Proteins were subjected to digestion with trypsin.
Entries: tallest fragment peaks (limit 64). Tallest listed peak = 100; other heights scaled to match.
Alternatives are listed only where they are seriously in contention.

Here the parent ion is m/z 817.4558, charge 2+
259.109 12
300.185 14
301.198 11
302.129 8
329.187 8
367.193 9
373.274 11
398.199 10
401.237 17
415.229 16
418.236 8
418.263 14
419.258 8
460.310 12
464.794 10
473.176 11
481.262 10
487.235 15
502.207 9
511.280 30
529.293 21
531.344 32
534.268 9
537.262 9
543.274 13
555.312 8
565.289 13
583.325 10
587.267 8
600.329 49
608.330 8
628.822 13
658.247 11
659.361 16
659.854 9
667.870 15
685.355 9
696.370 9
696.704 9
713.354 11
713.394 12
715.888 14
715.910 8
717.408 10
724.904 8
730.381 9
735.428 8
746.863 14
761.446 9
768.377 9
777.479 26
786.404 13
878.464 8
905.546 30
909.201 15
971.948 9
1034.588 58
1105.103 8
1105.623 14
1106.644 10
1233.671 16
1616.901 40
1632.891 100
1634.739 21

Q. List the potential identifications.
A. SVLTQAEGAFVASLIK, 99%

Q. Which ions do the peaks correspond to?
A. b(3) (300.185) | y(3) (373.274) | b(4) (401.237) | y(4) (460.310) | b(5)-H2O (511.280) | b(5) (529.293) | y(5) (531.344) | b(6) (600.329) | y(12)-H2O++ (608.330) | y(13)-NH3++ (659.361) | y(13)++ (667.870) | y(14)-NH3++ (715.888) | b(8)-H2O (768.377) | y(7) (777.479) | b(8) (786.404) | y(9) (905.546) | y(10) (1034.588) | y(11) (1105.623) | y(12) (1233.671)

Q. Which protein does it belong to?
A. Lithostathine-1-alpha (REG1A, P05451, Homo sapiens), residues 74 to 89; the same sequence is also encoded elsewhere (other genes: 1).